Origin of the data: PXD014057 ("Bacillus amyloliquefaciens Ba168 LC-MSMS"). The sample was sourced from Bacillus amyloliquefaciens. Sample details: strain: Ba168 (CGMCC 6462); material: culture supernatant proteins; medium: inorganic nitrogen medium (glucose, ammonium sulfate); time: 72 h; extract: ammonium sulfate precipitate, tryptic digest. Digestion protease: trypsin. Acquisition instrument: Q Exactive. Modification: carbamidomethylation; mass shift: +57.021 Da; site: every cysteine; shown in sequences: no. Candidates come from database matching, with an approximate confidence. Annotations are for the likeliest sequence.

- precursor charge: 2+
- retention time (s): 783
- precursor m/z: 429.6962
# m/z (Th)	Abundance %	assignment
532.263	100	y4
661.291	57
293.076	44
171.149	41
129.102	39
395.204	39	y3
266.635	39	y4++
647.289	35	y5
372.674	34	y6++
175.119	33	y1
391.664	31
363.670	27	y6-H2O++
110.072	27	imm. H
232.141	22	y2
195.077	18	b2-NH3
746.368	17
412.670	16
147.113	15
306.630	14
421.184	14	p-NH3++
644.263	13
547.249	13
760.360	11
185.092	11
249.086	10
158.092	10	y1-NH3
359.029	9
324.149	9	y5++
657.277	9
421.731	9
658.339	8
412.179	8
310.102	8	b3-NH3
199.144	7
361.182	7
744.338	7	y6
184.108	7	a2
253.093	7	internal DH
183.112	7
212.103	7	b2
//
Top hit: NPDHYGR [secure]
Theoretical neutral mass: 857.3780 Da | Bonds covered: 6 of 6 | Protein: Peptide methionine sulfoxide reductase MsrA (msrA, A0A9Q3LCY6) | Protein positions: 153-159 | Protein's organism: Bacillus amyloliquefaciens | Neutral mass: 857.378 Da | Residues the ladder does not order: none
Apparently also in the isolation window: VVNGEADR (2+), giving b2 199.144, y3 361.182, y5 547.249, y6 661.291, y7 760.360